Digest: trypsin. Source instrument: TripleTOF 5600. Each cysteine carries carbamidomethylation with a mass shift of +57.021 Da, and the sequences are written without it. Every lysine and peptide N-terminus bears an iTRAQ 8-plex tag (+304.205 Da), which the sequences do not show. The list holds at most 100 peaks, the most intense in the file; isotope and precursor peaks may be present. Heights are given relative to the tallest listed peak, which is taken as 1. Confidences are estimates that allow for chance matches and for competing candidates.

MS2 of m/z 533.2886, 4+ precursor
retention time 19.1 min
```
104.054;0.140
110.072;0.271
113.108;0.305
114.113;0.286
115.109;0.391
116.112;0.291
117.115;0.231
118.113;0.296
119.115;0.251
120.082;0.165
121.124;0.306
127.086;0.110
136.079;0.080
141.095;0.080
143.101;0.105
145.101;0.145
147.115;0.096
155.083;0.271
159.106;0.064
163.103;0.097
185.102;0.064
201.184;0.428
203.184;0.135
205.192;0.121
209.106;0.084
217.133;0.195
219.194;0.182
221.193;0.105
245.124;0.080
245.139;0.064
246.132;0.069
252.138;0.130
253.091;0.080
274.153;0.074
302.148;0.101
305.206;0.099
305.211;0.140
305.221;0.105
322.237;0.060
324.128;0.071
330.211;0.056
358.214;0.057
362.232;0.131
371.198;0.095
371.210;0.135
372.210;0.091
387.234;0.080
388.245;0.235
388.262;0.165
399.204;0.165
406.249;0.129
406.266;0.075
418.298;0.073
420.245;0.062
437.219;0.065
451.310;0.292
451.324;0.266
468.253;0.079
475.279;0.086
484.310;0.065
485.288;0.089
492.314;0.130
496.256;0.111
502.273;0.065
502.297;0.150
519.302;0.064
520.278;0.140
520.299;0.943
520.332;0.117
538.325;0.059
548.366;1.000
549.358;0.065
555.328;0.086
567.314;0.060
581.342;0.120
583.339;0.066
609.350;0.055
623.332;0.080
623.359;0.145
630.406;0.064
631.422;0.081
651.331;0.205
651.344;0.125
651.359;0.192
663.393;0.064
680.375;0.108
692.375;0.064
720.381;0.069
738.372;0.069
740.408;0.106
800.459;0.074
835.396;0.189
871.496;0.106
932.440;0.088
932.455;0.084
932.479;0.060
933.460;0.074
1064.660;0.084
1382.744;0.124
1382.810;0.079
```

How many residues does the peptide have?
Residues: 14.

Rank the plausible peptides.
TNMPPGPFIAHDPK, 99%

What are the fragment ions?
| m/z | ion |
|---|---|
| 451.324 | y(1) |
| 548.366 | y(2) |
| 663.393 | y(3) |
| 800.459 | y(4) |
| 871.496 | y(5) |
| 740.408 | y(11)++ |
| 406.266 | b(1) |
| 520.299 | b(2) |
| 651.344 | b(3) |
| 502.297 | b(2)-H2O |
| 492.314 | a(2) |
| 623.359 | a(3) |
| 302.148 | internal-GPF |
| 324.128 | internal-AHD |
| 358.214 | internal-PFI |
| 399.204 | internal-PGPF |
| 496.256 | internal-PPGPF |
| 104.054 | imm M |
| 110.072 | imm H |
| 305.211 | cleaved tag |
| 113.108 | tag reporter |
| 114.113 | tag reporter |
| 115.109 | tag reporter |
| 116.112 | tag reporter |
| 117.115 | tag reporter |
| 118.113 | tag reporter |
| 119.115 | tag reporter |

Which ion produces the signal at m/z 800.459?
You are looking at y(4) at m/z 800.459, which corresponds to the last 4 residues (HDPK), charge 1+.

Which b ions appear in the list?
b1, b2 and b3.

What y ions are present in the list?
y1, y2, y3, y4, y5 and y11.

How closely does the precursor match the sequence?
By calculation the m/z is 533.2961, which means an error of -14.1 ppm.